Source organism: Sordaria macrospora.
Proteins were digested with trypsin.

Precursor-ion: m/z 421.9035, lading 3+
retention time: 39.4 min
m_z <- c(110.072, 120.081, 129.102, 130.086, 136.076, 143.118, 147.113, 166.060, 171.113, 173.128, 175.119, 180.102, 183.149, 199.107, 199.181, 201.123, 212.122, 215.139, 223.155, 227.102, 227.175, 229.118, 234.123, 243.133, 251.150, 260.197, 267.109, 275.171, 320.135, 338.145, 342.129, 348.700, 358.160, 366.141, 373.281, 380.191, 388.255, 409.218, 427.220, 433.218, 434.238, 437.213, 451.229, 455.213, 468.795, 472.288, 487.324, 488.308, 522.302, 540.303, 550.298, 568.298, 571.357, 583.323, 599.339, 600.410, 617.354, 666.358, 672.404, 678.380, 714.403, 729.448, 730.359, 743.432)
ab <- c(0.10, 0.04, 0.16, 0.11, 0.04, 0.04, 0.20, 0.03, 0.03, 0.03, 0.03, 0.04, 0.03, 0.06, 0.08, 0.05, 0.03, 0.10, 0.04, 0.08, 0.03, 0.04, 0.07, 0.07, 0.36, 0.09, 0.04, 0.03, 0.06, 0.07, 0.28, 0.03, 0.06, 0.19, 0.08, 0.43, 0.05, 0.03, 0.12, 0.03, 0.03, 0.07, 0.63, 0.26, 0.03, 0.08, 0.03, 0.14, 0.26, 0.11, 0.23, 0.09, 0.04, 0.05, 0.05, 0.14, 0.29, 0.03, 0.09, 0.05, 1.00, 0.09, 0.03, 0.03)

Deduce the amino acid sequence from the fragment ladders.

Precursor m/z 421.9035, charge 3+, neutral mass 1262.689 Da.

y ladder, starting at 19.018 for water plus a proton, read from the C-terminus:
y1 147.113: +128.095 = K
y2 260.197: +113.084 = L/I
y3 373.281: +113.084 = L/I
y4 488.308: +115.027 = D
y5 617.354: +129.046 = E
y6 714.403: +97.049 = P
Going from the last y ion to the whole peptide (MH+): 549.29 = a gap, left open

b series read N-terminus first; origin at a proton (1.007):
b2 251.150: +250.143 = perhaps H + L/I (order unknown)
b3 380.191: +129.041 = E
b4 451.229: +71.038 = A
b5 550.298: +99.069 = V

Result: <gap 250.143>EAVPEDLLK, incomplete where a mass is shown. Each L may be isoleucine.

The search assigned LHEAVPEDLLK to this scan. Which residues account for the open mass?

LH accounts for the 250.143 gap (calc. 250.143).
The whole peptide comes to 1262.687 Da, against 1262.689 measured.

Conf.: 99%
Fragment ions: 714.403 is y6, 451.229 is b4, 380.191 is b3, 251.150 is b2, 617.354 is y5, 342.129 is internal PED, 522.302 is a5, 455.213 is internal PEDL, 550.298 is b5, 147.113 is y1, 129.102 is y1-H2O, 488.308 is y4, 130.086 is y1-NH3, 110.072 is imm H, 568.298 is internal PEDLL, 260.197 is y2, 373.281 is y3, 199.181 is internal LL-CO, 227.102 is internal PE, 338.145 is internal HEA, 437.213 is b8-H2O 2+, 358.160 is internal EDL, 199.107 is internal PE-CO, 320.135 is internal HEA-H2O, 201.123 is internal DL-CO, 599.339 is y5-H2O, 267.109 is internal HE, 229.118 is internal DL, 143.118 is internal AV-CO, 223.155 is a2, 227.175 is internal LL, 348.700 is y6-H2O 2+, 171.113 is internal AV, 433.218 is b4-H2O